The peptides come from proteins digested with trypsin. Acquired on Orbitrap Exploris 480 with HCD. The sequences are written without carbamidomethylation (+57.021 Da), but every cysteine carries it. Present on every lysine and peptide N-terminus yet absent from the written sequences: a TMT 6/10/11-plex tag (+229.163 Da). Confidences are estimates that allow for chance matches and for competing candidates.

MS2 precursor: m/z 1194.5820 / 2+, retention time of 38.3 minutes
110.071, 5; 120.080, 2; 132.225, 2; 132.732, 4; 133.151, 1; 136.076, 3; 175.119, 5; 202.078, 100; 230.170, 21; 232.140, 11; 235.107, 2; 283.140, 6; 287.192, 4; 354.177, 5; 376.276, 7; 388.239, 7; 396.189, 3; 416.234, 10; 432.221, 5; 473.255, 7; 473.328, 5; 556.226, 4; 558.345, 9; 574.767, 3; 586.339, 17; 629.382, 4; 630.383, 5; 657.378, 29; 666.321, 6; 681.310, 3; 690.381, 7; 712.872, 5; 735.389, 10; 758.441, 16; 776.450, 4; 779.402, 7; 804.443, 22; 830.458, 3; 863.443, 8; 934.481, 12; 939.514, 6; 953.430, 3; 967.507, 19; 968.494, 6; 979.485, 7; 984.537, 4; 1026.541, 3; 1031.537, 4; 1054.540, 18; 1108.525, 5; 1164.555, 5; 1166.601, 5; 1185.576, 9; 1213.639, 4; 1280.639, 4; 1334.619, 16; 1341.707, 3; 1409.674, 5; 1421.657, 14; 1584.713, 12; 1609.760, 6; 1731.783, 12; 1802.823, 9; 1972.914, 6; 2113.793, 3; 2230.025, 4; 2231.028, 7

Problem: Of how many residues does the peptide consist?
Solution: 20 residues.

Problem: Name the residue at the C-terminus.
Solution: Arginine, R.

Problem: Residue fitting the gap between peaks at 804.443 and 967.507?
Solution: Here the gap is 163.064, a match for tyrosine (Y) with its residue mass of 163.063.

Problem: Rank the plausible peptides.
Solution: GEGLAFYSPEEAEIAYAEGR (prob. 0.99)

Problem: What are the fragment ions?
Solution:
- imm F, 120.080
- imm Y, 136.076
- y1, 175.119
- cleaved tag, 230.170
- y2, 232.140
- int(AY), 235.107
- b1, 287.192
- a2, 388.239
- b2, 416.234
- y4, 432.221
- b3, 473.255
- int(PEEAE), 556.226
- a4, 558.345
- b4, 586.339
- a5, 629.382
- b5, 657.378
- y6, 666.321
- a6, 776.450
- y7, 779.402
- b6, 804.443
- a7, 939.514
- b7, 967.507
- y9, 979.485
- a8, 1026.541
- b8, 1054.540
- y10, 1108.525
- p-H2O^2+, 1185.576
- b10, 1280.639
- y12, 1334.619
- b11, 1409.674
- y13, 1421.657
- y14, 1584.713
- b13, 1609.760
- y15, 1731.783
- y16, 1802.823
- y18, 1972.914

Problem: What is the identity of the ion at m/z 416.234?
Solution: The signal at m/z 416.234 corresponds to b2, namely the first 2 residues (GE), charge 1+.

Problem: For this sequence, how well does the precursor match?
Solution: The error is +0.4 ppm, given a calculated m/z of 1194.5815.

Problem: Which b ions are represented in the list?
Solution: b1, b2, b3, b4, b5, b6, b7, b8, b10, b11 and b13.